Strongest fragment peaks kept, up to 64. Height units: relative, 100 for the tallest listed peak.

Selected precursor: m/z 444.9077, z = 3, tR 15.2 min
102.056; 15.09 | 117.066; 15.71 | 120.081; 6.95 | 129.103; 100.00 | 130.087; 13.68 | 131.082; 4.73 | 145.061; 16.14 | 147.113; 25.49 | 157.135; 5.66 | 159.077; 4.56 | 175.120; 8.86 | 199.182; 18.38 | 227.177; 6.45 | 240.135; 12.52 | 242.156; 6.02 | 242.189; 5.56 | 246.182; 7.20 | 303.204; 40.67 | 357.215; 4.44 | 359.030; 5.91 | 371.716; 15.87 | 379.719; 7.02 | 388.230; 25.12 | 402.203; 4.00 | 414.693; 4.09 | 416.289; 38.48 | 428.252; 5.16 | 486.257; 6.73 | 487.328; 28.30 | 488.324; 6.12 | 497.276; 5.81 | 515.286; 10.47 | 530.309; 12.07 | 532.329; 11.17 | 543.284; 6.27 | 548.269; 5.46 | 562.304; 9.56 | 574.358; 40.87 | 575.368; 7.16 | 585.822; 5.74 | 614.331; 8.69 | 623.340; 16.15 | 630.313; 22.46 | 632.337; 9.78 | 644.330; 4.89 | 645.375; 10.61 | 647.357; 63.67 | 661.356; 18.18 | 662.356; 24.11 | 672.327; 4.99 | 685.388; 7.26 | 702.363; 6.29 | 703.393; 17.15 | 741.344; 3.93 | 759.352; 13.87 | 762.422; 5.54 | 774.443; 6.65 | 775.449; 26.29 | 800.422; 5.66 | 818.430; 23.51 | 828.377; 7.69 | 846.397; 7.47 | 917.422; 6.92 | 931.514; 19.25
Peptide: SGEKIDESAIGVK (confidence 99%)
Modified residues: none
Precursor error: +6.0 ppm
Explained intensity: 60%
Bond coverage: 12 of 12
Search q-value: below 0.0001
From protein: Probable membrane transporter protein (DVU_0251, Q72FG3)
Protein positions: 162-174
Organism: Nitratidesulfovibrio vulgaris
Neutral mass: 1331.701 Da
Residues whose order the peaks leave open: none
What each peak is:
mz,ion
102.056,imm E
117.066,a2
129.103,y1-H2O
130.087,y1-NH3
131.082,int(SA-CO)
145.061,b2
147.113,y1
159.077,int(SA)
246.182,y2
303.204,y3
402.203,b4
414.693,b8-H2O(2+)
416.289,y4
428.252,int(GEKI)
486.257,int(EKID)
487.328,y5
497.276,b5-H2O
515.286,b5
530.309,y10(2+)
574.358,y6
585.822,y11-H2O(2+)
614.331,y12-H2O(2+)
623.340,y12(2+)
630.313,b6
685.388,y7-H2O
741.344,b7-H2O
759.352,b7
800.422,y8-H2O
818.430,y8
828.377,b8-H2O
846.397,b8
917.422,b9
931.514,y9
Apparently also in the isolation window: IKDMIIR (2+, m/z 444.77): y1 175.120, b2 242.189, b3 357.215, y4 532.329, y5 647.357, y6 775.449

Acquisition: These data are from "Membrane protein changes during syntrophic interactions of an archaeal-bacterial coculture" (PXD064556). The study's record names Nitratidesulfovibrio vulgaris str. Hildenborough and Methanococcus maripaludis S2. The sample: material: whole cells; medium: CCMA medium, anaerobic, 37 °C; time: stationary phase. Proteolysis: trypsin. Run on Orbitrap Exploris 480, fragmented with HCD.